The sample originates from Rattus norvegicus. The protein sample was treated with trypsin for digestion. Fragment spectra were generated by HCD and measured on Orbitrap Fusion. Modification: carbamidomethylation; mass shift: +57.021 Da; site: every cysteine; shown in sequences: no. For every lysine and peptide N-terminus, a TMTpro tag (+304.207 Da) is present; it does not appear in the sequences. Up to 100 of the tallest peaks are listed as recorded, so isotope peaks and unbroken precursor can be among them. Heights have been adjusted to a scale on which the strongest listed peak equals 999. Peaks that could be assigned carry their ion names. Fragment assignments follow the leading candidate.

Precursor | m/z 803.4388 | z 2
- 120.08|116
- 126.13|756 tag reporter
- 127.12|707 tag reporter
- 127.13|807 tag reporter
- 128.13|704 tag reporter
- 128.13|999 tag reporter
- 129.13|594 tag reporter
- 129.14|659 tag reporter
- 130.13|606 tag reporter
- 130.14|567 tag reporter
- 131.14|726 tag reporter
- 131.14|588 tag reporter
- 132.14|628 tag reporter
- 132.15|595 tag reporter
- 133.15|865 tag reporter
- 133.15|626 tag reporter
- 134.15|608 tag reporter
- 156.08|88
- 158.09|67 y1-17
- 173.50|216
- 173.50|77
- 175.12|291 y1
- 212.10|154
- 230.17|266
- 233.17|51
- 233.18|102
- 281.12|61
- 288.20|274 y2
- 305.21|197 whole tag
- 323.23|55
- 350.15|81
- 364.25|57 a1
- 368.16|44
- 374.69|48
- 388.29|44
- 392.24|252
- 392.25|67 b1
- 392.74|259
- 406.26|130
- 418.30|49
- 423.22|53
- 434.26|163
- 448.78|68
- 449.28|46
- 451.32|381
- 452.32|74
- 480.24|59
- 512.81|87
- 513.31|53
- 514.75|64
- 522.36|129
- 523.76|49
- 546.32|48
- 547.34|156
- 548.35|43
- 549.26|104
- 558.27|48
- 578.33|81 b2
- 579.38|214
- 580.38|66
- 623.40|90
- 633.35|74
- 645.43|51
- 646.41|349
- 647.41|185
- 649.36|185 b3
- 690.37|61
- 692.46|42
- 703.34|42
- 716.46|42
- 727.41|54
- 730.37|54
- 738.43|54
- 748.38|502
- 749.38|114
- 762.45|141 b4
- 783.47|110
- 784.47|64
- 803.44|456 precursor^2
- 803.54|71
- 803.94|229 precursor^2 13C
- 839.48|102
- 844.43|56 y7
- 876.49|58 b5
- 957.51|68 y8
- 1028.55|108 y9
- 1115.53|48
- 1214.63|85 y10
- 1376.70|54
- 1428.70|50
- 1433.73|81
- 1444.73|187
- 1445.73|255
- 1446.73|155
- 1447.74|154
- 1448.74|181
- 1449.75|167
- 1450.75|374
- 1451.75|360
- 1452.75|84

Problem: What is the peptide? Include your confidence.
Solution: SWALNQNAELR (confidence 99%)

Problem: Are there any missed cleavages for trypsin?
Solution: Zero.

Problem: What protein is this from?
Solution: Oxysterol-binding protein (Osbpl6, D4A0F3), residues 461 to 471.